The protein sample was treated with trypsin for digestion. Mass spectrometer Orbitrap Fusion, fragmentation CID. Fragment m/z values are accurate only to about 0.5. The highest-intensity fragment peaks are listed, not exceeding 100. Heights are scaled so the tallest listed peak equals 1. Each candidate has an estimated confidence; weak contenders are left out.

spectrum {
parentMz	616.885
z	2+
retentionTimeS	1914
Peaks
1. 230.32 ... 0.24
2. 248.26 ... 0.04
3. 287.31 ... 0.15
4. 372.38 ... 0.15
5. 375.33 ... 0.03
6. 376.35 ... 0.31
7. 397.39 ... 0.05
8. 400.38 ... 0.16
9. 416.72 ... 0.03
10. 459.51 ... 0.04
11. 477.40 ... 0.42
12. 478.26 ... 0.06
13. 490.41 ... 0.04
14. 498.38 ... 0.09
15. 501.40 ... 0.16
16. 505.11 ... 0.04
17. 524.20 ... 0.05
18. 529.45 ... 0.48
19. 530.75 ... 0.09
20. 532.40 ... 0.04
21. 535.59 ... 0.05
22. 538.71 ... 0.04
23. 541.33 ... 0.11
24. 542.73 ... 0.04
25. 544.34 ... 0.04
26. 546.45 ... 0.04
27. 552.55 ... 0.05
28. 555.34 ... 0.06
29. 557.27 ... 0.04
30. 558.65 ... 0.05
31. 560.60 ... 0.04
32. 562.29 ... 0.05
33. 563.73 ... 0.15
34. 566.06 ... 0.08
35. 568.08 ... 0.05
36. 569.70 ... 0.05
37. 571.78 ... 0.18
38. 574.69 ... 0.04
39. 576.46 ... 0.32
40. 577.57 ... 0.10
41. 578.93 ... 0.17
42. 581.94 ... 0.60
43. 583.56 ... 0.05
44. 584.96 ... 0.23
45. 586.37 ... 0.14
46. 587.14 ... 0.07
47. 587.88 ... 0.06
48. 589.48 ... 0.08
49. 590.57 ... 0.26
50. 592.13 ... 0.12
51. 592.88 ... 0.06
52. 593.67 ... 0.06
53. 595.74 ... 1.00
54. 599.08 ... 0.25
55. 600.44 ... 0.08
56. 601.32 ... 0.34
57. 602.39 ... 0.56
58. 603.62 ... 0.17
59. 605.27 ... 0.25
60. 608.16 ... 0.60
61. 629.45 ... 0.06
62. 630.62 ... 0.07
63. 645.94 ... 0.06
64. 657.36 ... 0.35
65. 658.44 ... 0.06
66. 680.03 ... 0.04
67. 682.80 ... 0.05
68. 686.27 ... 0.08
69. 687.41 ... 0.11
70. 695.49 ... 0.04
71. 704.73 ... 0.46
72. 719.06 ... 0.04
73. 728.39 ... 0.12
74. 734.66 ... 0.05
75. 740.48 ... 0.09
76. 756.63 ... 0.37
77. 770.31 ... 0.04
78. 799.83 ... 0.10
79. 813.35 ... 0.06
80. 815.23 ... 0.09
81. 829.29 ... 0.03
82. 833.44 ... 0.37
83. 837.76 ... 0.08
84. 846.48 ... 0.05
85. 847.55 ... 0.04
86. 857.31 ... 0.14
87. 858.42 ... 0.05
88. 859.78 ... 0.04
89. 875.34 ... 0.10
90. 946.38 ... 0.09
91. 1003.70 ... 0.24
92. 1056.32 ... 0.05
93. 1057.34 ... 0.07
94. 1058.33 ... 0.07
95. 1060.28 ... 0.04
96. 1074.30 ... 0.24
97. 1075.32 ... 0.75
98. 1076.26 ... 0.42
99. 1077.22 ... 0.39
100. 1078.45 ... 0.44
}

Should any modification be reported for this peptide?
Modified: yes (a TMT 6/10/11-plex tag on the N-terminus and a TMT 6/10/11-plex tag on K7).

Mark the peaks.
y1 +K[TMT6plex] (376.35), y2 +T (477.40), y3 +V (576.46), y4 +Q (704.73), y5 +E (833.44), b1 +[TMT6plex]-G (287.31), b2 +L (400.38), b3 +E (529.45), b4 +Q (657.36), b5 +V (756.63), y4-NH3 (687.41), a2 (372.38), a3 (501.40), precursor-H2O 2+ (608.16), y2 13C (478.26), y3 13C (577.57), b4 13C (658.44)

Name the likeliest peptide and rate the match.
1. [TMT6plex]-GLEQVTK[TMT6plex], 99%

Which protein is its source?
Probable E3 ubiquitin-protein ligase HECTD4 (HECTD4, Q9Y4D8), residues 529 to 535.

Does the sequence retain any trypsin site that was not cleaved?
Missed sites: 0.

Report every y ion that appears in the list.
y1, y2, y3, y4 and y5.